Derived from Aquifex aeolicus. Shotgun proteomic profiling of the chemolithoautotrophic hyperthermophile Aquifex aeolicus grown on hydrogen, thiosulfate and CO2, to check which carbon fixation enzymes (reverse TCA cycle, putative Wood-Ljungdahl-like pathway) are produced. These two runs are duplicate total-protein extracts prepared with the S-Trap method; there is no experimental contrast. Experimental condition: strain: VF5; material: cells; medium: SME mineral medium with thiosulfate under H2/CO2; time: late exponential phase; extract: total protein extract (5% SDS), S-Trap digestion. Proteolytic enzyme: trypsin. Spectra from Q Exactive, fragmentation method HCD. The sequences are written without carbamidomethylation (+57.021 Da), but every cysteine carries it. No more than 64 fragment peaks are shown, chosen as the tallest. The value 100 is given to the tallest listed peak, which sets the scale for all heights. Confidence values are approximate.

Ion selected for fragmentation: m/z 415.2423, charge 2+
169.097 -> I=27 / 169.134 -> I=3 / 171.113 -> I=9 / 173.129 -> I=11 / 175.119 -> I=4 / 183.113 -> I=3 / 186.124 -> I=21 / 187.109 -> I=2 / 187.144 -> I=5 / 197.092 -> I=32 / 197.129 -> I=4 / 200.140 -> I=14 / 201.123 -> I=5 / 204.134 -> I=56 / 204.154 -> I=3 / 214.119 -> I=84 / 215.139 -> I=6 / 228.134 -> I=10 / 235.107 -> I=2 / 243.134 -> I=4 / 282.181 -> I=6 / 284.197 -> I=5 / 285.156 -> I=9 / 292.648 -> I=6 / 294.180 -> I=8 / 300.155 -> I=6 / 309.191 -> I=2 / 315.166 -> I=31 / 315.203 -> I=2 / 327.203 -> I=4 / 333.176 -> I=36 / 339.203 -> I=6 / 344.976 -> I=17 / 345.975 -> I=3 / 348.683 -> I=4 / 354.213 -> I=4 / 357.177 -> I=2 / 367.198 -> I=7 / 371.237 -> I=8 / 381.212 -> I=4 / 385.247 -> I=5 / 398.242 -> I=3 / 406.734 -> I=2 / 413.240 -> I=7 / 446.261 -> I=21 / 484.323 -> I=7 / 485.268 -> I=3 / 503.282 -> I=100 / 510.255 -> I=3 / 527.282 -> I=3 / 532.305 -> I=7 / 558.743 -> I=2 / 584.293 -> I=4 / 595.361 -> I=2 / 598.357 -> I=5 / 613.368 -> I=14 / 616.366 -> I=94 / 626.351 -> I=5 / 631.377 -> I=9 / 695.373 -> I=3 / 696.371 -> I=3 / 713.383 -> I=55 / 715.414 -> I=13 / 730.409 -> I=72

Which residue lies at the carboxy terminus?
K, lysine.

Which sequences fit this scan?
VNLGLEGK (0.99)

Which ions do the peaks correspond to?
204.134 y2 +GK, 333.176 y3 +E, 446.261 y4 +L, 503.282 y5 +G, 616.366 y6 +L, 730.409 y7 +N, 214.119 b2 +VN, 327.203 b3 +L, 626.351 b6 +GLE, 187.109 y2-NH3, 315.166 y3-H2O, 485.268 y5-H2O, 598.357 y6-H2O, 713.383 y7-NH3, 197.092 b2-NH3, 309.191 b3-H2O, 367.198 b4-NH3, 186.124 a2, 406.734 p-NH3++, 171.113 internal-LG, 200.140 internal-NL-CO, 215.139 internal-LE-CO, 228.134 internal-NL, 243.134 internal-LE, 284.197 internal-LGL, 285.156 internal-NLG, 300.155 internal-GLE, 357.177 internal-GLEG, 398.242 internal-NLGL, 413.240 internal-LGLE

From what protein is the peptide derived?
Outer membrane protein c (oprC, O66812), residues 260 to 267.

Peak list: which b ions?
b2, b3 and b6.

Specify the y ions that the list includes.
y2, y3, y4, y5, y6 and y7.